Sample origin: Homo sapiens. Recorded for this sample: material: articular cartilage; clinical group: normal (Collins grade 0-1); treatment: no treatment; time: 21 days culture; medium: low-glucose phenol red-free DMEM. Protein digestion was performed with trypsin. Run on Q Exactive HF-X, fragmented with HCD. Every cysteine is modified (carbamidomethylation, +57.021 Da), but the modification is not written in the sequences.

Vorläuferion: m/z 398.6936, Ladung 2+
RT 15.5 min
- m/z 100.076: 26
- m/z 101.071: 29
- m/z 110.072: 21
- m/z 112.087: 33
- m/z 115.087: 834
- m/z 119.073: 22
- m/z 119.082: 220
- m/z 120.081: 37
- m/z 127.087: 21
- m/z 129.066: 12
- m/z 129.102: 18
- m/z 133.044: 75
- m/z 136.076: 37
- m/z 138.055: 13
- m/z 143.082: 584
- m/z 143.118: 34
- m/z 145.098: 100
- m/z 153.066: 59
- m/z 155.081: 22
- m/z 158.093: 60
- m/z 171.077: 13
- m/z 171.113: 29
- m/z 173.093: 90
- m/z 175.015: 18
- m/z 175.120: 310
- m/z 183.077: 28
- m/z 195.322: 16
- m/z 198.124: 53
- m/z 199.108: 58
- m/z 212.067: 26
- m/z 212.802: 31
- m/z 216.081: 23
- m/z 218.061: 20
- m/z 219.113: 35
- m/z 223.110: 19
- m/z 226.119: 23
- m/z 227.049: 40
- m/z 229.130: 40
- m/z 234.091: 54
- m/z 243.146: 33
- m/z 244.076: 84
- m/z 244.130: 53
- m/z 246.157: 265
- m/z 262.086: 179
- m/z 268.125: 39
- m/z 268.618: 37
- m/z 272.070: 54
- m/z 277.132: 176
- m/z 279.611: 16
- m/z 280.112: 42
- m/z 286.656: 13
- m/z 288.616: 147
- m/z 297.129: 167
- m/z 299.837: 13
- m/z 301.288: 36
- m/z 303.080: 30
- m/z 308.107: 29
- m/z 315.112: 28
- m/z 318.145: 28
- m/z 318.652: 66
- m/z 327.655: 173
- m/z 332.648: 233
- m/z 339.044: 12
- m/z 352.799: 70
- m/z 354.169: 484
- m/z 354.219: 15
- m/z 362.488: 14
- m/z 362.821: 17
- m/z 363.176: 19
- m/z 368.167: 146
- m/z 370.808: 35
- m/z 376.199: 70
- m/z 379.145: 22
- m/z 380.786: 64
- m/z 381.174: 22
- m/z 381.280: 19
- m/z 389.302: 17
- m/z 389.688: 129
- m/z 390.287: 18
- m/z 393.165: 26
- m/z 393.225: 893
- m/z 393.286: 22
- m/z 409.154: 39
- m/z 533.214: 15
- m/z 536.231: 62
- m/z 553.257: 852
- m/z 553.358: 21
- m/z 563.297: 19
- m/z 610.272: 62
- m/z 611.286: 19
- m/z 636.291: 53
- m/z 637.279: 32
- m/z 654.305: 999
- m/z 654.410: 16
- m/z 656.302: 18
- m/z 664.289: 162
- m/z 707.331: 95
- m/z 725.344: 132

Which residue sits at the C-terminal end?
R = arginine.

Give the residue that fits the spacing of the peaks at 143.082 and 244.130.
Gap: 101.048 | Match: threonine (T) | Residue mass: 101.048

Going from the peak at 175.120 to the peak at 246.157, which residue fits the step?
Gap 71.037: alanine (A), residue mass 71.037.

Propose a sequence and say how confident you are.
AATCFAR
How sure: 99%

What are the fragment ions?
112.09 imm R-NH3 | 115.09 a2 | 120.08 imm F | 133.04 imm C(cam) | 143.08 b2 | 145.10 AT-CO internal | 155.08 AT-H2O internal | 158.09 y1-NH3 | 173.09 AT internal | 175.12 y1 | 219.11 FA internal | 226.12 b3-H2O | 229.13 y2-NH3 | 234.09 TC-CO internal | 244.08 TC-H2O internal | 244.13 b3 | 246.16 y2 | 262.09 TC internal | 268.62 y4-NH3^2 | 277.13 y4^2 | 280.11 CF-CO internal | 308.11 CF internal | 318.65 y5-H2O^2 | 327.66 y5^2 | 354.17 y6-H2O^2 | 363.18 y6^2 | 376.20 y3-NH3 | 379.15 CFA internal | 389.69 prec-H2O^2 | 393.23 y3 | 409.15 TCF internal | 533.21 b5-H2O | 536.23 y4-NH3 | 553.26 y4 | 636.29 y5-H2O | 637.28 y5-NH3 | 654.31 y5 | 707.33 y6-H2O | 725.34 y6

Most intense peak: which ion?
m/z 654.305 = y5; the last 5 residues (TCFAR), charge 1+.

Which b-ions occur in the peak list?
b2 and b3.

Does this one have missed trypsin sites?
It has none.

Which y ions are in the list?
y1, y2, y3, y4, y5 and y6.